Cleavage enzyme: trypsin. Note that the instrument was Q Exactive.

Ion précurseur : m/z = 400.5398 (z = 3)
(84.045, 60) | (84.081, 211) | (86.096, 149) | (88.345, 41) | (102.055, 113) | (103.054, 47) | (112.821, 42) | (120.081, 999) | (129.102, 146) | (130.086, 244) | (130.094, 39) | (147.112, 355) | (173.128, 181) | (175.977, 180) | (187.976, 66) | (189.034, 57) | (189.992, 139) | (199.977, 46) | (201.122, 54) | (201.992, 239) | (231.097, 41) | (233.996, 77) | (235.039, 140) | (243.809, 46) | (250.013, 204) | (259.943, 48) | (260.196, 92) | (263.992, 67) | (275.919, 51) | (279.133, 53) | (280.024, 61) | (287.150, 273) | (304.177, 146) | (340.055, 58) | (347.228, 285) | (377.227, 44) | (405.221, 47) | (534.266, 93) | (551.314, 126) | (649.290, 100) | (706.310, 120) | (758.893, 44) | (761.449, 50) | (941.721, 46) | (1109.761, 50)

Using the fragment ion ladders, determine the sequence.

The 3+ precursor at m/z 400.5398 corresponds to a neutral mass of 1198.598 Da.

y ions: C-terminus first, starting mass water plus a proton (19.018):
y1 147.112: +128.094 = K
y2 260.196: +113.084 = L/I
y3 347.228: +87.032 = S
y5 551.314: +204.086 = possibly F + G
Step from the final y ion to the whole peptide (MH+): 648.29 = unidentified residues

With a proton (1.007) as the starting point, the b ladder from the N-terminus reads:
b2 304.177: +303.170 = possibly F + R
b3 405.221: +101.044 = T
b4 534.266: +129.045 = E
b5 649.290: +115.024 = D
b6 706.310: +57.020 = G

Joining the ladders at b 706.310 and y 347.228: 147.07 = F

Combined: (303.170 Da)TEDGFSLK. These steps give only the mass of each gap. Leu and Ile weigh the same, so both are written L.

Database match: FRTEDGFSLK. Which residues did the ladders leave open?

Gap 303.170 -> FR (303.170)
Calculated mass 1198.598 Da; observed 1198.598 Da.

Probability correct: 0.99
What each peak is:
  147.112 y1
  260.196 y2
  347.228 y3
  551.314 y5
  304.177 b2
  405.221 b3
  534.266 b4
  649.290 b5
  706.310 b6
  129.102 y1-H2O
  130.086 y1-NH3
  287.150 b2-NH3
  377.227 a3
  173.128 internal-SL-CO
  201.122 internal-SL
  231.097 internal-TE
  84.045 immonium E-H2O
  84.081 immonium K-NH3
  86.096 immonium L/I
  102.055 immonium E
  120.081 immonium F